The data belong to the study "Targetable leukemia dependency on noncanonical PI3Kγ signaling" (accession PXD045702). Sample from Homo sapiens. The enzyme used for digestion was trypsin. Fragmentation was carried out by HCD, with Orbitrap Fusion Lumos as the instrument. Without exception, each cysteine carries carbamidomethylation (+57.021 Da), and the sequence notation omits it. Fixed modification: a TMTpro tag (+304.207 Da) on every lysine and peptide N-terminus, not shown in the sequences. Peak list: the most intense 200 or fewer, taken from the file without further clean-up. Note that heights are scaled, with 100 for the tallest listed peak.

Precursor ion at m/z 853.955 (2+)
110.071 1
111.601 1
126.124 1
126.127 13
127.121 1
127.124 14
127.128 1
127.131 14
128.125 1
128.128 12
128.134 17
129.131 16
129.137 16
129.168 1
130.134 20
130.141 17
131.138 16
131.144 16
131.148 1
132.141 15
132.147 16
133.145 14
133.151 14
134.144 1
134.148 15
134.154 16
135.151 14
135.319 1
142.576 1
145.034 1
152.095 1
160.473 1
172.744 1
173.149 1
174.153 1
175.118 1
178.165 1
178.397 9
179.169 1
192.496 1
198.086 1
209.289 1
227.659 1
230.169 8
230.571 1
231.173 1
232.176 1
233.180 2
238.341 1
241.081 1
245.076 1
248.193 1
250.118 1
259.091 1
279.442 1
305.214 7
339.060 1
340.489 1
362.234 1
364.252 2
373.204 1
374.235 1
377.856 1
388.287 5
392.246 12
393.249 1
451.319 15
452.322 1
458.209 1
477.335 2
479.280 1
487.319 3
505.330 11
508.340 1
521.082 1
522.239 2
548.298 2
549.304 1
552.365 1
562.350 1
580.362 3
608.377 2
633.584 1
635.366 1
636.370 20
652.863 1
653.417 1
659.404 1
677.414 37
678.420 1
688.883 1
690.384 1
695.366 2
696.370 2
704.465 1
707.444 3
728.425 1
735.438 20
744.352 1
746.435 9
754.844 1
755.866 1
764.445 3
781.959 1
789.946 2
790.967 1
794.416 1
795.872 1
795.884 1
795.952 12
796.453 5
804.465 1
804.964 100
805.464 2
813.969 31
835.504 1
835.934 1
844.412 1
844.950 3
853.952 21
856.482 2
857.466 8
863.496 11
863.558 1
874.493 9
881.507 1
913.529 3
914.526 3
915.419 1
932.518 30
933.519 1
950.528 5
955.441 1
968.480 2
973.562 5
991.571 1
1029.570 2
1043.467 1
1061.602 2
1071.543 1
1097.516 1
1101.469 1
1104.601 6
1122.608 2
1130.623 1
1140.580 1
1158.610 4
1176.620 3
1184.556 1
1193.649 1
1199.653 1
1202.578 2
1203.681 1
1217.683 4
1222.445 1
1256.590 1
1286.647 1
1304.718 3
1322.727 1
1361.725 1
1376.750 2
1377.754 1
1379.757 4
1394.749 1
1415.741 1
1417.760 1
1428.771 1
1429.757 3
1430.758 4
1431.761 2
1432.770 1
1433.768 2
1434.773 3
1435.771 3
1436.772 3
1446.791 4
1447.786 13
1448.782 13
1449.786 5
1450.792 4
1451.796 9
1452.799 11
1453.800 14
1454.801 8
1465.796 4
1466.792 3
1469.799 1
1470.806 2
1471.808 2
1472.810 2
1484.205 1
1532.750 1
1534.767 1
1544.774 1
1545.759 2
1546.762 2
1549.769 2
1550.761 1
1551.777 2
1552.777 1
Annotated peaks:
451.319	y1 +K
580.362	y2 +E
677.414	y3 +P
844.412	y4 +S(+79.97)
1071.543	y6 +VQ
1202.578	y7 +M
392.246	b1 +S
505.330	b2 +I
636.370	b3 +M
735.438	b4 +V
863.496	b5 +Q
1256.590	b8 +S(+79.97)PE
562.350	y2-H2O
659.404	y3-H2O
746.435	y4-H3PO4
874.493	y5-H3PO4
955.441	y5-NH3
973.562	y6-H3PO4
1104.601	y7-H3PO4
1217.683	y8-H3PO4
487.319	b2-H2O
932.518	b6-H3PO4
1029.570	b7-H3PO4
1158.610	b8-H3PO4
364.252	a1
477.335	a2
608.377	a3
707.444	a4
835.504	a5
804.964	parent-H3PO4²⁺
844.950	parent-H2O²⁺
853.952	parent²⁺
305.214	intact tag
126.124	tag reporter
126.127	tag reporter
127.121	tag reporter
127.124	tag reporter
127.128	tag reporter
127.131	tag reporter
128.125	tag reporter
128.128	tag reporter
128.134	tag reporter
129.131	tag reporter
129.137	tag reporter
130.134	tag reporter
130.141	tag reporter
131.138	tag reporter
131.144	tag reporter
131.148	tag reporter
132.141	tag reporter
132.147	tag reporter
133.145	tag reporter
133.151	tag reporter
134.144	tag reporter
134.148	tag reporter
134.154	tag reporter
135.151	tag reporter
393.249	b1 13C
452.322	y1 13C
678.420	y3 13C
805.464	parent-H3PO4²⁺ 13C
933.519	b6-H3PO4 13C
Proposed sequence: SIMVQS(+79.97)PEK
Posterior probability: 0.99
Mods: phosphorylation on S6
Matched intensity: 67%
Bond coverage: 8 of 8
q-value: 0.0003
Source protein: Bifunctional 3'-5' exonuclease/ATP-dependent helicase WRN (WRN, Q14191)
Species: Homo sapiens
Precursor neutral mass: 1705.895 Da
Residues whose order the peaks leave open: none